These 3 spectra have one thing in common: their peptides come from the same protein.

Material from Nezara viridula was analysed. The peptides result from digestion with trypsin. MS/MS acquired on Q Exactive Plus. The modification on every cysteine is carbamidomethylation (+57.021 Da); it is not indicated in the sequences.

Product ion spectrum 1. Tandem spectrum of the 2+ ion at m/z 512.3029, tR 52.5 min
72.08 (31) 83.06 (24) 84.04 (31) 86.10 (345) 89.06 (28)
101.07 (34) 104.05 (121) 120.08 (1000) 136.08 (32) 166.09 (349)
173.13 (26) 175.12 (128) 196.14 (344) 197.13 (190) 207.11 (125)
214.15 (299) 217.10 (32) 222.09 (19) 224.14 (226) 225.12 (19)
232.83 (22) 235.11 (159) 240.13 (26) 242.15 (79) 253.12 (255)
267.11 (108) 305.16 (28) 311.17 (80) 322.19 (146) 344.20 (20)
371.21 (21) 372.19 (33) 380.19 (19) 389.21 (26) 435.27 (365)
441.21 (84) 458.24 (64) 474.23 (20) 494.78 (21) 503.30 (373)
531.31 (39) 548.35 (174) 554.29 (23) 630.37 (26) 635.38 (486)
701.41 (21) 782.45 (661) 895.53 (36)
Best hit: QLFSILFR (very strong)
Interpreted peaks:
immonium Q-NH3	84.04
immonium L/I	86.10
a1	101.07
immonium F	120.08
y1	175.12
internal FS-CO	207.11
a2	214.15
internal FS-H2O	217.10
b2-H2O	224.14
b2-NH3	225.12
internal FS	235.11
b2	242.15
y2-NH3	305.16
y2	322.19
b3-H2O	371.21
b3-NH3	372.19
b3	389.21
y3	435.27
b4-H2O	458.24
parent-H2O^2+	503.30
y4	548.35
y5	635.38
y6	782.45
y7	895.53

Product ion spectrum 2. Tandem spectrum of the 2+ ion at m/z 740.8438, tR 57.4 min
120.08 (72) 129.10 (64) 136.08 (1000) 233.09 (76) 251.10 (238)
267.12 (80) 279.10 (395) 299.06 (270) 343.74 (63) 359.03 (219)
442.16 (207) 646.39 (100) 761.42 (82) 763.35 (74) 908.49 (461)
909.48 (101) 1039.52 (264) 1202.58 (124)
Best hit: YDYMFDWSLLK (very strong)
Interpreted peaks:
immonium F	120.08
y1-H2O	129.10
immonium Y	136.08
a2	251.10
b2	279.10
b3	442.16
y5	646.39
y6	761.42
y7	908.49
y8	1039.52
y9	1202.58

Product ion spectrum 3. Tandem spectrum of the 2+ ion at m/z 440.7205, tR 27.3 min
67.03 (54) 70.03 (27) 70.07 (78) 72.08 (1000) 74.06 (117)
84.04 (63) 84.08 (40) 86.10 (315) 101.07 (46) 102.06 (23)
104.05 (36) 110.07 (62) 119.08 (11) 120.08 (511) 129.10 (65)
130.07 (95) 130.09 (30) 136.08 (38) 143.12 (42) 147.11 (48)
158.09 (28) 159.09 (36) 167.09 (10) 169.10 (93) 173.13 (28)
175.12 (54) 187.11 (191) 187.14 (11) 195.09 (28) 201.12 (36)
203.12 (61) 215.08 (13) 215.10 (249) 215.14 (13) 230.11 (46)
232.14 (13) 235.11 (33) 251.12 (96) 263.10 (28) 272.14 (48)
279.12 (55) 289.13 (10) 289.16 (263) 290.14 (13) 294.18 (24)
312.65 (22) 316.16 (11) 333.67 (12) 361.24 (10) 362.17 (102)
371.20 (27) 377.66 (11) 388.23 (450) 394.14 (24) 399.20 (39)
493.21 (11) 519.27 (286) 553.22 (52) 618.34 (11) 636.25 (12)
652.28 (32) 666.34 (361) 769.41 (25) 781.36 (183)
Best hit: VDFMVGGR (very strong)
Interpreted peaks:
immonium V	72.08
immonium M	104.05
immonium F	120.08
y1-NH3	158.09
y1	175.12
a2	187.11
b2	215.10
y2	232.14
internal DF-CO	235.11
internal FM-CO	251.12
internal DF	263.10
y3-NH3	272.14
internal FM	279.12
y3	289.16
y6^2+	333.67
b3	362.17
y4-NH3	371.20
y4	388.23
internal DFM	394.14
b4	493.21
y5	519.27
y6	666.34
y7	781.36

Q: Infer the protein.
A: Casein kinase I isoform alpha (NEZAVI_LOCUS13471, A0A9P0MWP2).

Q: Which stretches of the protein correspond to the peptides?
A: VDFMVGGR (10-17), QLFSILFR (280-287), YDYMFDWSLLK (293-303).

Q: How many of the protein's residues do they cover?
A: They cover 27 of 341 residues (8%).